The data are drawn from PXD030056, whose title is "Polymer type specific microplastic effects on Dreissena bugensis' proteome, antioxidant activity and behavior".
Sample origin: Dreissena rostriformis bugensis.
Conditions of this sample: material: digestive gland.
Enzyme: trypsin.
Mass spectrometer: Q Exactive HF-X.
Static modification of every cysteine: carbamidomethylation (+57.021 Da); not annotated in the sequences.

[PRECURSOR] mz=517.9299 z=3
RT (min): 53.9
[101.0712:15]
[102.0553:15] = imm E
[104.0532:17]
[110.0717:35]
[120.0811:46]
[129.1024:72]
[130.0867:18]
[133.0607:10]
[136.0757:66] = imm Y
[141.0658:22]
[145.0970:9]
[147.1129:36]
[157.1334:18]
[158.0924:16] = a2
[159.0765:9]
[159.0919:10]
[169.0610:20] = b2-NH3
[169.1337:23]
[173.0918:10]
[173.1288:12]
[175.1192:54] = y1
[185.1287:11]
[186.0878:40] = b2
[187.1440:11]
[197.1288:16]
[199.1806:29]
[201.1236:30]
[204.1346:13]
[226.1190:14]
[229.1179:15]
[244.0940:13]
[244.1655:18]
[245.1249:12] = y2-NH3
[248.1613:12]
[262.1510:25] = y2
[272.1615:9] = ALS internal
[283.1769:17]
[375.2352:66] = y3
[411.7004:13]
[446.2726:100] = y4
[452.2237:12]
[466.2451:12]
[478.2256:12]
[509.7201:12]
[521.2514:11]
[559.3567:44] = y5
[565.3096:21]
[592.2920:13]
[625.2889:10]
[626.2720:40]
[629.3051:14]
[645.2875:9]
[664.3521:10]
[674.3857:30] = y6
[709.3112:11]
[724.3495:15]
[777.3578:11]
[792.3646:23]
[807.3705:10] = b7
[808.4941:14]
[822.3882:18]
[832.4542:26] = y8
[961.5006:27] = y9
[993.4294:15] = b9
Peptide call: ANYNKESADLALSR
Confidence in the match: very strong, 99%
Other candidates: none in contention
Calculated mass: 1550.7689 Da
Mass error: -0.7 ppm
Intensity explained: 40%
Cleavages seen: 10 of 13
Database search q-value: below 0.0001
Protein match: Dienelactone hydrolase domain-containing protein (DPMN_126088, A0A9D4JTM3)
Residues: 202-215